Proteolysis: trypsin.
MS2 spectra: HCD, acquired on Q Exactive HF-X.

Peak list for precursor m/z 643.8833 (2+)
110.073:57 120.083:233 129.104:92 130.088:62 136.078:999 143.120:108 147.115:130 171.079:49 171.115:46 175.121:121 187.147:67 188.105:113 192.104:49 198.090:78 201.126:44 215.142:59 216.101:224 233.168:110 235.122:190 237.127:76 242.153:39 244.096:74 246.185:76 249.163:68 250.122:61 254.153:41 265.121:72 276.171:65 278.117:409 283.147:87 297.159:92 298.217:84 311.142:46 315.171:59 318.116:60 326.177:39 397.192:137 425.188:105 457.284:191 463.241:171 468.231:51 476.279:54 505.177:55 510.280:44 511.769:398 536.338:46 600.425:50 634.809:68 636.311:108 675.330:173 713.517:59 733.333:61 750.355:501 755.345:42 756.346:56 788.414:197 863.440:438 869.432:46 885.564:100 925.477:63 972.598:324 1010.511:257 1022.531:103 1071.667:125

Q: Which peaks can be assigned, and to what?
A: 175.121: y1, 600.425: y5, 713.517: y6, 885.564: y8, 972.598: y9, 1071.667: y10, 536.338: y10(2+), 216.101: b2, 315.171: b3, 198.090: b2-H2O, 297.159: b3-H2O, 188.105: a2

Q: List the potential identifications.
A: NTVSGDIALLKR
Est. probability: 99%

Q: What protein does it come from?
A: Serine--tRNA ligase (serS, A0AAW9K892, Carnobacterium maltaromaticum), residues 53 to 64.

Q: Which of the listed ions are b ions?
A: b2 and b3.

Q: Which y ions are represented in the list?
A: y1, y5, y6, y8, y9 and y10.

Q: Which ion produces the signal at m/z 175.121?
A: m/z 175.121 represents y1, namely the last residue (R), charge 1+.